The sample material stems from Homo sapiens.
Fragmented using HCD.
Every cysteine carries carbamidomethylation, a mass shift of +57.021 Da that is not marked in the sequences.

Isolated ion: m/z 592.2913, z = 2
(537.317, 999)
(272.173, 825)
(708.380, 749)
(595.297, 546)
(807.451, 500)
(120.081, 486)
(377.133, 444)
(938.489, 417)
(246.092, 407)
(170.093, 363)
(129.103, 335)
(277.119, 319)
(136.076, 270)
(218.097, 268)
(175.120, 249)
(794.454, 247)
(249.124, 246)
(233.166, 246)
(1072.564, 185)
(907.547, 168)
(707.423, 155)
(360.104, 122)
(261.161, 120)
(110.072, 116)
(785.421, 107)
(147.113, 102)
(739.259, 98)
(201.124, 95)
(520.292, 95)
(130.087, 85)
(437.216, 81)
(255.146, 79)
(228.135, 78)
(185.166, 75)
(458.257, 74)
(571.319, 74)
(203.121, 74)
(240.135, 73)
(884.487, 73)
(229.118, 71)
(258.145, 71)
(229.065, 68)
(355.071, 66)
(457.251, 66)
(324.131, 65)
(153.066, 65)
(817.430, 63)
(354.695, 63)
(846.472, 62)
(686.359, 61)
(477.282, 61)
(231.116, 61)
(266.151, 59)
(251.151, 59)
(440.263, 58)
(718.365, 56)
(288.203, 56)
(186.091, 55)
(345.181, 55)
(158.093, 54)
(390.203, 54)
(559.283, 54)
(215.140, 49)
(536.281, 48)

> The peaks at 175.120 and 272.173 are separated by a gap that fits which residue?
Spacing 97.053 -> proline (P), residue mass 97.053.

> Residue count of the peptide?
Its length is 10 residues.

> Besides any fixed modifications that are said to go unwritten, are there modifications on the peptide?
No, there is none to report.

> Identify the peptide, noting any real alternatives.
NMMVLGHEPR - confident, 99%

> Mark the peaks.
272.173 [y2]; 708.380 [y6]; 595.297 [y5]; 807.451 [y7]; 377.133 [b3]; 938.489 [y8]; 246.092 [b2]; 218.097 [a2]; 175.120 [y1]; 360.104 [b3-NH3]; 110.072 [imm H]; 437.216 [int LGHE]; 255.146 [y2-NH3]; 203.121 [int MV-CO]; 229.065 [b2-NH3]; 324.131 [int GHE]; 354.695 [y6++]; 231.116 [int MV]; 158.093 [y1-NH3]

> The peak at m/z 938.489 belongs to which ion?
Identity of m/z 938.489: y8 - the last 8 residues (MVLGHEPR), charge 1+.

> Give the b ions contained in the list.
b2 and b3.

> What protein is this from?
26S proteasome non-ATPase regulatory subunit 14 (PSMD14, O00487), residues 166 to 175.

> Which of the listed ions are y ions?
y1, y2, y5, y6, y7 and y8.